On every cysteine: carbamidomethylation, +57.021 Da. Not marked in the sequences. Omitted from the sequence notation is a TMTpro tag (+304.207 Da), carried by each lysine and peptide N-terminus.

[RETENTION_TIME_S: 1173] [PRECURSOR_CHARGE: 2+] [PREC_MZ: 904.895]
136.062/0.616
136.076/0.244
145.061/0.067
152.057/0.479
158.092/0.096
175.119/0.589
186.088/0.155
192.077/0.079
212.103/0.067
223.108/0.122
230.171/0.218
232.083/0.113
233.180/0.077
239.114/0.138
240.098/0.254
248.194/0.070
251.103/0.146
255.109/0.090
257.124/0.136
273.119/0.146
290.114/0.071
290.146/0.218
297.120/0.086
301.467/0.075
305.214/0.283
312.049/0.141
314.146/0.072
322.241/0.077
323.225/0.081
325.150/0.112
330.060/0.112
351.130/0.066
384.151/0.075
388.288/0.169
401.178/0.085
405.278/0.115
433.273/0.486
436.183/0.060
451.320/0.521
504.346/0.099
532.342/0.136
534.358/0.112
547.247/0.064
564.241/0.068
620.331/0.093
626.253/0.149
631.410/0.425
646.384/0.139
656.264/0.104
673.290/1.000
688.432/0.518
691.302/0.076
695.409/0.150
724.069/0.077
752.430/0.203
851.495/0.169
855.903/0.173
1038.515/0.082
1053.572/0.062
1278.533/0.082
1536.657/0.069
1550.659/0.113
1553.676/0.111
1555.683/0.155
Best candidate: QVNYNDGS(ph)QEDR
Assignment confidence: firm
Modifications: phosphorylation on S8; Molecular formula: C64[13C]7H111N20[15N]2O31P; Theoretical neutral mass: 1807.7699 Da; Explained intensity: 36%; Backbone bonds with an ion: 7 of 11; Organism: Mus musculus; Precursor neutral mass: 1807.775 Da; Residues the ladder does not order: Y4-D6, G7-S8, Q9-E10
Peak identities:
- 175.119: y1+ +R
- 290.146: y2+ +D
- 547.247: y4+ +QE
- 433.273: b1+ +Q
- 532.342: b2+ +V
- 646.384: b3+ +N
- 1038.515: b6+ +YND
- 158.092: y1-NH3+
- 273.119: y2-NH3+
- 401.178: y3-H2O+
- 673.290: y6-H3PO4+
- 1278.533: y11-H3PO4+
- 405.278: a1+
- 504.346: a2+
- 855.903: prec-H3PO4++
- 136.076: Y immonium
- 305.214: tag ion

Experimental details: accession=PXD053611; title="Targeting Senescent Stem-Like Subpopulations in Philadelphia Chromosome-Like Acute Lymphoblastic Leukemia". The sample was sourced from Mus musculus. The peptides result from digestion with trypsin. Acquisition details: instrument Q Exactive HF, fragmentation HCD.